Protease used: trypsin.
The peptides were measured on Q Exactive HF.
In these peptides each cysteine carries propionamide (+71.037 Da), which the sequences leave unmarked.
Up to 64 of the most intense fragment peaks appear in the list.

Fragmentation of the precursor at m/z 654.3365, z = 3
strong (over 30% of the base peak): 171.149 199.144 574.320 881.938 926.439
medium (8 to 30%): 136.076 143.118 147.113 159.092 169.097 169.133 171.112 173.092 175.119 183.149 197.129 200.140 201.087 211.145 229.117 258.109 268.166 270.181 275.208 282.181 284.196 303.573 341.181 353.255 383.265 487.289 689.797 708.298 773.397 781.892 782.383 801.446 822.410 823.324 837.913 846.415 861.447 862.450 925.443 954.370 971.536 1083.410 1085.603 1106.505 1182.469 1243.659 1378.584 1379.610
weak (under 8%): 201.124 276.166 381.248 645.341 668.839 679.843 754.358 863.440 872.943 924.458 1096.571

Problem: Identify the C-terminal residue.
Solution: Lysine, symbol K.

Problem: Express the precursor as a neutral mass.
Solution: First m/z − 1.00728, then × 3: 1959.988 Da.

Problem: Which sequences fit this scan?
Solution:
1) VVAEGFDSANGINISPDKK [almost certain, 99%]

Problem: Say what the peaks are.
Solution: 171.149 a2+, 199.144 b2+, 881.938 y17++, 574.320 y5+, 781.892 y15++, 801.446 y7+, 275.208 y2+, 487.289 y4+, 147.113 y1+, 1085.603 y10+, 846.415 y16++, 270.181 b3+, 971.536 y9+, 258.109 int AEG, 341.181 int PDK, 837.913 y16-NH3++, 1243.659 y12+, 679.843 y13++, 872.943 y17-H2O++

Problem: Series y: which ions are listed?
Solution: y1, y2, y4, y5, y7, y9, y10, y12, y13, y15, y16 and y17.

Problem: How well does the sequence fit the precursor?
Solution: Calculated m/z: 654.3373; error: -1.3 ppm.